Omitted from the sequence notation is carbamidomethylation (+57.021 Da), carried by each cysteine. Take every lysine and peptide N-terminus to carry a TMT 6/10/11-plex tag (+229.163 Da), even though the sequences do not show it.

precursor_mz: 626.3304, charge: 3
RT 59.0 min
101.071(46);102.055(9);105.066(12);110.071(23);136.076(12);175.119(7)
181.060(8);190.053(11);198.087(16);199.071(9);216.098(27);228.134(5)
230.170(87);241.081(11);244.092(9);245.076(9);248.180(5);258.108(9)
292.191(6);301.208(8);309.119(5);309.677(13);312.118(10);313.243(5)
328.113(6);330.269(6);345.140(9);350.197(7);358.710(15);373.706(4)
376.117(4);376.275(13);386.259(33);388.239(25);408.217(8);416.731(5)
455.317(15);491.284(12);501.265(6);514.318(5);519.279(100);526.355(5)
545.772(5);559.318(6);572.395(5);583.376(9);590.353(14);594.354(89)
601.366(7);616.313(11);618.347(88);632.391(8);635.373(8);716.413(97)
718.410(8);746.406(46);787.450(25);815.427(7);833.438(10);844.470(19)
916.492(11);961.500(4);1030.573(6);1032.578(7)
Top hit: ASMVQSQEAPKQD
How sure: 99%
Modified residues: only the fixed ones | Calculated mass: 1875.9766 Da | Cleavages seen: 9 of 12 | Species: Mus musculus | Precursor neutral mass: 1875.969 Da | Termini: one end was not made by the enzyme
Peak identities: [(716.41, "y4"), (358.71, "y4(2+)"), (787.45, "y5"), (916.49, "y6"), (301.21, "b1"), (388.24, "b2"), (519.28, "b3"), (618.35, "b4"), (746.41, "b5"), (833.44, "b6"), (961.50, "b7"), (244.09, "y2-18"), (245.08, "y2-17"), (350.20, "y4-17(2+)"), (501.27, "b3-18"), (815.43, "b6-18"), (491.28, "a3"), (590.35, "a4"), (718.41, "a5"), (198.09, "int(QS-18)"), (216.10, "int(QS)"), (228.13, "int(VQ)"), (258.11, "int(QE)"), (345.14, "int(SQE)"), (455.32, "int(PK)"), (526.36, "int(APK)"), (583.38, "int(PKQ)"), (101.07, "imm(Q)"), (102.06, "imm(E)"), (230.17, "cleaved tag")]

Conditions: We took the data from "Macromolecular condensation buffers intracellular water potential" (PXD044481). Derived from Mus musculus. Sample conditions: material: primary lung fibroblasts; tmt channels: control, hypoosmotic, hyperosmotic, low temperature, high temperature (duplicates) mixed in one run. Proteolysis was carried out with trypsin. Fragment spectra were generated by HCD and measured on Q Exactive.